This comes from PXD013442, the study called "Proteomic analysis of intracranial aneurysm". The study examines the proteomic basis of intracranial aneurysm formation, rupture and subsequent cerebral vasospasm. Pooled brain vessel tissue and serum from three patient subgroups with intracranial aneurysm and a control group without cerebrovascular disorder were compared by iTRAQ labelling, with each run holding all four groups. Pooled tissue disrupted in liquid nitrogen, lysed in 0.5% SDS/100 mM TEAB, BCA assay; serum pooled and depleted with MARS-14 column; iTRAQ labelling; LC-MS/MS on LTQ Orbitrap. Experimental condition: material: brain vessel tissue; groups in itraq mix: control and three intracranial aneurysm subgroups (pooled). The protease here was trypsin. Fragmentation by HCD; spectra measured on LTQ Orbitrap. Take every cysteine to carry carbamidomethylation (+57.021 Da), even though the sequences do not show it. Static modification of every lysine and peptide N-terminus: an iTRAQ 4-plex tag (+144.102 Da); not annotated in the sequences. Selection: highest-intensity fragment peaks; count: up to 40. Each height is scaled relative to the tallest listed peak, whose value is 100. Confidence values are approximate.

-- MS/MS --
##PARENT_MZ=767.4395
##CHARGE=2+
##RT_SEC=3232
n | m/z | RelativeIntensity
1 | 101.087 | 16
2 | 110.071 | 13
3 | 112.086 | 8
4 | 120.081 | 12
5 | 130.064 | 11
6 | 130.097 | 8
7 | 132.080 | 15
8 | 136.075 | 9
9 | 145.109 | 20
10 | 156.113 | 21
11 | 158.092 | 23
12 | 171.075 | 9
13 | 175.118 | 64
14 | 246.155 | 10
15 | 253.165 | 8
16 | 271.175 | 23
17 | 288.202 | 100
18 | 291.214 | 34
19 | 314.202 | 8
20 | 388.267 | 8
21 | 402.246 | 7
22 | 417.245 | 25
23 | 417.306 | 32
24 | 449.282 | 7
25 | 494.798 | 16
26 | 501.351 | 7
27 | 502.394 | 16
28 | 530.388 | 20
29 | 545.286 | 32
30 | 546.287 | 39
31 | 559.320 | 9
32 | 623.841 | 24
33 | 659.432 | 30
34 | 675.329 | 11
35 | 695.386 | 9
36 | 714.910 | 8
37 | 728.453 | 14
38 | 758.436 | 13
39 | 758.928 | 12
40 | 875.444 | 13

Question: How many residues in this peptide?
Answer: 10 residues.

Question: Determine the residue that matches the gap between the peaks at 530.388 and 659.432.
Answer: Spacing 129.044 -> glutamate (E), residue mass 129.043.

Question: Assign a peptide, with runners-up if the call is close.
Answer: KIESLEEEIR - almost certain

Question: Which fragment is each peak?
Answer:
- y1, 175.118
- y2, 288.202
- y3, 417.245
- y4, 546.287
- y5, 675.329
- y7, 875.444
- b1, 417.306
- b2, 530.388
- b3, 659.432
- b6^2, 494.798
- b7^2, 559.320
- b8^2, 623.841
- y1-NH3, 158.092
- y2-NH3, 271.175
- b4-H2O, 728.453
- a2, 502.394
- prec-H2O^2, 758.436
- prec-NH3^2, 758.928
- Imm-R-NH3, 112.086
- intact tag, 145.109

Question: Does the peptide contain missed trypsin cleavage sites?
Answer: 1, namely after K1.